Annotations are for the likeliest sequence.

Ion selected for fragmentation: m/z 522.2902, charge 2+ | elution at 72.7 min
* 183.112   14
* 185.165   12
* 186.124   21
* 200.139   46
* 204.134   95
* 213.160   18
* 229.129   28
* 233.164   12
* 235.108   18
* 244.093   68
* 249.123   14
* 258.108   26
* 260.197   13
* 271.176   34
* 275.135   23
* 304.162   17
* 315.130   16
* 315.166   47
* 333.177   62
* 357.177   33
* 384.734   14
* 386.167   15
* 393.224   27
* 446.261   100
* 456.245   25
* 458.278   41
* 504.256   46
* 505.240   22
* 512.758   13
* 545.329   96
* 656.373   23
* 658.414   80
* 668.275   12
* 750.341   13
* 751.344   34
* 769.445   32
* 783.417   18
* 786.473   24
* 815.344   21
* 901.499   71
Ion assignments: internal LV-CO = 185.165, y2-H2O = 186.124, y2 = 204.134, internal LV = 213.160, internal DQ = 244.093, b3 = 258.108, internal ADQ = 315.130, y3-H2O = 315.166, y3 = 333.177, internal DQL = 357.177, y7-H2O++ = 384.734, b4 = 386.167, y4 = 446.261, internal DQLV = 456.245, y5 = 545.329, y6 = 658.414, y7-NH3 = 769.445, y7 = 786.473, y8 = 901.499
What it could be:
1. AADQLVLEGK: very strong
Modifications: none; Matched intensity: 64%; Backbone bonds with an ion: 7 of 9; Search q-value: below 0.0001; Source protein: Pseudouridine synthase (rsuA, Q8KF53); Residues: 26-35; Taxon: Chlorobaculum tepidum; Measured neutral mass: 1042.566 Da

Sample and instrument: The sample material stems from Chlorobaculum tepidum TLS. Conditions of this sample: material: whole cell lysate; time: 40 hours post incubation. The enzyme used for digestion was trypsin. The peptide ions were fragmented by HCD.